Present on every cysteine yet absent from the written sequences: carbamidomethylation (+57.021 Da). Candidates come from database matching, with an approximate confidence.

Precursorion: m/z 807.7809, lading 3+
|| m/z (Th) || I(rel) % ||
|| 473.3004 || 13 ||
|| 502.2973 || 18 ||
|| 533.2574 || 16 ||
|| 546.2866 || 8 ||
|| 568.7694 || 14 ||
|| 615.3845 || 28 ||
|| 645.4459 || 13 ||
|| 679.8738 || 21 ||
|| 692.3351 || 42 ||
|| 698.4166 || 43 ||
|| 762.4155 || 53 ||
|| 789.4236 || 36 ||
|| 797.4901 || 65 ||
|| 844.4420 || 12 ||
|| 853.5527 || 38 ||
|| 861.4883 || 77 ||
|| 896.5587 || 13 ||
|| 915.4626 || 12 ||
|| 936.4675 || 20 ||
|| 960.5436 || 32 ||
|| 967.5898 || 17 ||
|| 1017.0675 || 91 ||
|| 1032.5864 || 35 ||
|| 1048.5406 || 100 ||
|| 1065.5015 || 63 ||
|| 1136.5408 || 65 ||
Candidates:
- VLIPVAHGTEPFEAVVM[+15.9949]IDVLR | 0.90
Modifications: oxidation on M17; Error: +2.9 ppm; Bonds covered: 6 of 21; Observed mass: 2420.321 Da; Residues whose order the peaks leave open: V1-I3, P4-A14, D19-R22
Assignments: 502.2973: y4, 615.3845: y5, 698.4166: y6-64, 762.4155: y6, 797.4901: y7-64, 861.4883: y7, 896.5587: y8-64, 960.5436: y8, 967.5898: y9-64, 1048.5406: y19^2

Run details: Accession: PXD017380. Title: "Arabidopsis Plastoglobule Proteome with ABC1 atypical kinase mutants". The origin of the sample is Arabidopsis thaliana. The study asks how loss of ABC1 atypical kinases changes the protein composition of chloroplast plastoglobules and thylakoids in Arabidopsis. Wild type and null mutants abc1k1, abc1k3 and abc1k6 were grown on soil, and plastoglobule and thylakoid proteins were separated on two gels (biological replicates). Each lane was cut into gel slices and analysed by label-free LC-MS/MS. Sample conditions: strain: Col-0; time: 2.5 weeks growth; medium: soil, 16 hour photoperiod. Digestion of the proteins employed trypsin. Instrument: Q Exactive.